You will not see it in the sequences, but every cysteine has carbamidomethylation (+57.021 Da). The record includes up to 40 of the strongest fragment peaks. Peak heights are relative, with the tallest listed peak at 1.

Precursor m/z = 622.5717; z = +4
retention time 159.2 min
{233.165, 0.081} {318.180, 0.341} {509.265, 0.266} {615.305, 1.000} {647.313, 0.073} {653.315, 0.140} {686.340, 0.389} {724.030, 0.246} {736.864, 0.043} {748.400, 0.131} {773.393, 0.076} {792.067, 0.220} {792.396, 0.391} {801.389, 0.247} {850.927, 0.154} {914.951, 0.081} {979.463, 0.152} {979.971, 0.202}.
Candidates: {"LGFLVEQVEKDPDNALCRVER": "very high"}
Molecular formula: C107H175N31O35S
Calculated mass: 2486.2588 Da
Precursor error: -0.4 ppm
Matched intensity: 91%
Cleavages seen: 10 of 20
From protein: Dehydrogenase subunit (PP_1661, Q88MB3)
Location: 466-486
Taxon: Pseudomonas putida
Observed mass: 2486.258 Da
Fragment ions:
  509.265 y8 2+
  615.305 y10 2+
  736.864 y12 2+
  801.389 y13 2+
  850.927 y14 2+
  914.951 y15 2+
  979.463 y16 2+
  653.315 y16 3+
  686.340 y17 3+
  724.030 y18 3+
  792.067 y20 3+
  318.180 b3
  792.396 y20 3+ isotope
  979.971 y16 2+ isotope

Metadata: Material from Pseudomonas putida KT2440 was analysed. Sample details: strain: PaW85 (KT2440 isogenic); material: whole cells; genotype: wild type; medium: M9 glucose + casamino acids; time: mid-log phase. Proteins were cut into peptides with trypsin. The mass spectrometer was LTQ Orbitrap XL.